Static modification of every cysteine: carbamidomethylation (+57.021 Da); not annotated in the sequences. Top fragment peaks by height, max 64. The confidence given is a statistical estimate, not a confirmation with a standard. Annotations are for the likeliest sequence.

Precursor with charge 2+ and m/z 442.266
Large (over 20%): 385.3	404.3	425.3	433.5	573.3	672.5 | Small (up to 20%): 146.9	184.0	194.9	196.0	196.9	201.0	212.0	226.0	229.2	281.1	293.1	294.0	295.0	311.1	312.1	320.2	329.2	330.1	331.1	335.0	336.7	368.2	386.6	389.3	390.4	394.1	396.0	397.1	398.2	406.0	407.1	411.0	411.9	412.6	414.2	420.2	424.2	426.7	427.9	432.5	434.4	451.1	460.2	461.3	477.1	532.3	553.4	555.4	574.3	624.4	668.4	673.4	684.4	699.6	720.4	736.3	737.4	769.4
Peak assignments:
146.9,y1
331.1,y3
460.2,y4
573.3,y5
672.5,y6
336.7,y6++
769.4,y7
385.3,y7++
212.0,b2
311.1,b3
424.2,b4
624.4,b6
737.4,b7
194.9,b2-NH3
293.1,b3-H2O
294.0,b3-NH3
407.1,b4-NH3
720.4,b7-NH3
184.0,a2
433.5,prec-H2O++
461.3,y4 13C
574.3,y5 13C
673.4,y6 13C
Ranking: {"NPVIEALK": "near certain"}
Modified residues: none
Chemical formula: C40H70N10O12
Theoretical neutral mass: 882.5175 Da
Cleavages seen: 7 of 7
Species: Thermaerobacillus caldiproteolyticus
Order taken from the database: none

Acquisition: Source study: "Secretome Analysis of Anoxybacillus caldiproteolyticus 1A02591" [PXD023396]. Sample origin: Thermaerobacillus caldiproteolyticus. Secreted proteases of a thermophilic deep-sea hydrothermal vent bacterium were surveyed to understand its role in organic nitrogen degradation. The strain was grown in casein medium and the culture supernatant proteome was analysed in a single run. Recorded for this sample: strain: 1A02591; material: culture supernatant (secretome); medium: casein medium (0.3% casein, 0.2% yeast extract, artificial seawater, pH 7.5); time: 12 h growth at 55°C; extract: TCA/acetone precipitated proteins, trypsin digest; genome: JAEILW000000000. Protease: trypsin. Peptides were fragmented with CID and the spectra were recorded on LTQ Orbitrap Elite. Fragment masses are of low resolution, good to about 0.5 m/z.